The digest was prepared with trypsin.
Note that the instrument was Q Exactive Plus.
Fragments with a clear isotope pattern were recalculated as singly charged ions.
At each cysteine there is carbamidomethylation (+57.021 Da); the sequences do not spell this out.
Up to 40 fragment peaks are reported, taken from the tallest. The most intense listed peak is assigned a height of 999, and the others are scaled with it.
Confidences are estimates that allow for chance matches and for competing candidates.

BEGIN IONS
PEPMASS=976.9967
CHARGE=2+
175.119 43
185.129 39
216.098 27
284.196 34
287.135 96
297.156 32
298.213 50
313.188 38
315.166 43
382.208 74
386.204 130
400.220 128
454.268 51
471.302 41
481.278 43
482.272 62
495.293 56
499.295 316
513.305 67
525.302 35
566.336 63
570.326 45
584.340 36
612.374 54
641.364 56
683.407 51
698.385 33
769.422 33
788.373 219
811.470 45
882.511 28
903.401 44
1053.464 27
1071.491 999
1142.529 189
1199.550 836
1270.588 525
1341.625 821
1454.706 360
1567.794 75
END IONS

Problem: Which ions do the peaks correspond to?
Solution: 175.119 [y1 +R], 788.373 [y6], 903.401 [y7 +D], 1071.491 [y9 +PA], 1142.529 [y10 +A], 1199.550 [y11 +G], 1270.588 [y12 +A], 1341.625 [y13 +A], 1567.794 [y15 +LI], 315.166 [b3 +VSQ], 386.204 [b4 +A], 612.374 [b6 +LI], 683.407 [b7 +A], 811.470 [b9 +AG], 882.511 [b10 +A], 1454.706 [b15], 482.272 [y4-17], 297.156 [b3-18], 481.278 [b5-18], 185.129 [int. AL], 216.098 [int. SQ], 287.135 [int. SQA], 298.213 [int. ALI], 313.188 [int. QAL], 400.220 [int. SQAL]

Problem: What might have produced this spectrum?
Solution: VSQALIAAGAPADCEPQVR
Reliability: 99%